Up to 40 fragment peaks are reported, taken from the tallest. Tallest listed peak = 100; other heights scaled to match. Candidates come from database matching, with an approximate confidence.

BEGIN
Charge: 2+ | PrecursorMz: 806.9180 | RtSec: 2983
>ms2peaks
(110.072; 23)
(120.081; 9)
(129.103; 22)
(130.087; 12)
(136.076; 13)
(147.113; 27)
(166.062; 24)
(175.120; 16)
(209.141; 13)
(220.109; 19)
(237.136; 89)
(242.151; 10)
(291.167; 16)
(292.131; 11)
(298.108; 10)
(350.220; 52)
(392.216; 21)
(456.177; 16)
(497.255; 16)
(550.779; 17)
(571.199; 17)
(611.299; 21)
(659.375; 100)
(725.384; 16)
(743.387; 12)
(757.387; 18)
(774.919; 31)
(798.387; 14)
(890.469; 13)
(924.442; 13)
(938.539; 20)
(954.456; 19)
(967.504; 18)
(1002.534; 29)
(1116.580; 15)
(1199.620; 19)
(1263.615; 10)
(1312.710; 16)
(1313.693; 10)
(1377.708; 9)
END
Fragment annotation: {"147.113": "y1 +K", "291.167": "y3 +GS", "392.216": "y4 +T", "659.375": "y7 +PGL", "1002.534": "y10 +PM[Oxidation]V", "1116.580": "y11 +N", "1263.615": "y12 +M[Oxidation]", "757.387": "y14(2+) +HL", "237.136": "b2 +VH", "350.220": "b3 +L", "497.255": "b4 +M[Oxidation]", "611.299": "b5 +N", "954.456": "b8 +PM[Oxidation]V", "129.103": "y1-18", "130.087": "y1-17", "938.539": "y10-64", "1199.620": "y12-64", "725.384": "y14-64(2+)", "209.141": "a2", "774.919": "p-64(2+)", "110.072": "immonium H"}
Proposed sequence: VHLM[Oxidation]NPM[Oxidation]VPGLTGSK (99%)
Monoisotopic mass: 1611.8113 Da
Precursor error: +6.3 ppm
Explained intensity: 69%
Backbone bonds with an ion: 9 of 14
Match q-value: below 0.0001
Protein: Tyrosine--tRNA ligase, cytoplasmic (YARS1, P54577)
Position in protein: 208-222
Organism: Homo sapiens
Precursor neutral mass: 1611.821 Da
Residues whose order the peaks leave open: P6-V8, P9-L11, G13-S14

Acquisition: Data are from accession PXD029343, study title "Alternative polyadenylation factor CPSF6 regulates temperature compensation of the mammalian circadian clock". The material is from Homo sapiens. Sample conditions: strain: U-2 OS; material: cells. Protease for the digest: trypsin. Instrument: Q Exactive HF (fragmentation by HCD).